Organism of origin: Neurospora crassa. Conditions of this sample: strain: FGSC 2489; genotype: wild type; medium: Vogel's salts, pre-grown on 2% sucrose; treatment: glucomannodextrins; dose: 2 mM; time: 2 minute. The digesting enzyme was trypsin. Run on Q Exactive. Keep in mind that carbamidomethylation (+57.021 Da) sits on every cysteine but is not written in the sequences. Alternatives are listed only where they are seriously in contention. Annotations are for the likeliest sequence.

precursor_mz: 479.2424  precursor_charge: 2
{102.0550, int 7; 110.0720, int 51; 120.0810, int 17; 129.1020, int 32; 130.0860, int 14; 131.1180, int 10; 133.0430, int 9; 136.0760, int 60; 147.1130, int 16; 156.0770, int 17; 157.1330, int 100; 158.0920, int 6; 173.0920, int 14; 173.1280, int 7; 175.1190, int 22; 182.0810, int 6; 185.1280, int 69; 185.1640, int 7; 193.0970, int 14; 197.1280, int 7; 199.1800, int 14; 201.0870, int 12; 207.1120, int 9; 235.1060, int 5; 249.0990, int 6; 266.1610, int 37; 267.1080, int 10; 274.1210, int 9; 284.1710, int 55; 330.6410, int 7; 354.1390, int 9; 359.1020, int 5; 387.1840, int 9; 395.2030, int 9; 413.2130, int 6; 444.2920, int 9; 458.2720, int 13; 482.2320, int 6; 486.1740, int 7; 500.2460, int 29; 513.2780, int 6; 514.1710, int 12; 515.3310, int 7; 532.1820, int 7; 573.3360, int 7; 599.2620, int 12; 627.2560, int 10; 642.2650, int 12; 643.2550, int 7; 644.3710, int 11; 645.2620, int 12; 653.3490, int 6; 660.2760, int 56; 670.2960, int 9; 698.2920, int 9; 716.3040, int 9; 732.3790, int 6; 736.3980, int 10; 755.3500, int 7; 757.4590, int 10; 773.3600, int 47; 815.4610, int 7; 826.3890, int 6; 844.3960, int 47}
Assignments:
y1 +K 147.1130
y2 +H 284.1710
y3 +E 413.2130
y4 +S 500.2460
y5 +C 660.2760
y5^2+ 330.6410
y6 +L 773.3600
y6^2+ 387.1840
y7 +A 844.3960
b2 +IA 185.1280
y1-H2O 129.1020
y1-NH3 130.0860
y2-H2O 266.1610
y3-H2O 395.2030
y4-H2O 482.2320
y5-H2O 642.2650
y5-NH3 643.2550
y6-H2O 755.3500
y7-H2O 826.3890
a2 157.1330
int(EH-H2O) 249.0990
int(EH) 267.1080
int(LC) 274.1210
int(SEH) 354.1390
int(CSEH) 514.1710
E immonium 102.0550
H immonium 110.0720
C(cam) immonium 133.0430
Peptide: IALCSEHK (99%)
Monoisotopic mass: 956.4750 Da
Cleavages seen: 7 of 7
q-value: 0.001
Precursor neutral mass: 956.470 Da
Termini: one end was not made by the enzyme